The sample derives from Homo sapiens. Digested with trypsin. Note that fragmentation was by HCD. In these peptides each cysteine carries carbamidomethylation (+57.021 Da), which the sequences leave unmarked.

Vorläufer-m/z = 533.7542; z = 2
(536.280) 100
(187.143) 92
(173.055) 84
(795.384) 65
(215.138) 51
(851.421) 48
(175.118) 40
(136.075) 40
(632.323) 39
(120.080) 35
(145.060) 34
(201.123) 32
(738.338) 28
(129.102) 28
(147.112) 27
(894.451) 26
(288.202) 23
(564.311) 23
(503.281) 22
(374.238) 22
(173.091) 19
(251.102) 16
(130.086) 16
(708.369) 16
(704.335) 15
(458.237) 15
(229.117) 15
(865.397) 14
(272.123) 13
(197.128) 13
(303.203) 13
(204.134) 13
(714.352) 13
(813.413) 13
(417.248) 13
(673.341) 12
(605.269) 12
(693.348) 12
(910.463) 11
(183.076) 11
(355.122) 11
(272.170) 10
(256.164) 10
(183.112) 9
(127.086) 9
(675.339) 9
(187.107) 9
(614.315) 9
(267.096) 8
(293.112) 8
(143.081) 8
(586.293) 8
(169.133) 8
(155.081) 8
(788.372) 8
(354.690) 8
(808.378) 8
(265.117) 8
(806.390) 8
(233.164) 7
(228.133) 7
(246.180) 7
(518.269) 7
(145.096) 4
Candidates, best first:
* (carb)-EVYEEAGVK	firm, 99%
Molecular formula: C46H71N11O18; Monoisotopic mass: 1065.4979 Da; Mass error: -3.8 ppm; Bonds covered: 8 of 8; Order not fixed by the main ion series: none
Peaks accounted for:
y1-18 129.102
y1-17 130.086
imm Y 136.075
a1 145.060
y1 147.112
b1 173.055
int(AGV) 228.133
y2 246.180
b2 272.123
y3 303.203
y4 374.238
y5 503.281
y6-18 614.315
y6 632.323
y7 795.384
y8 894.451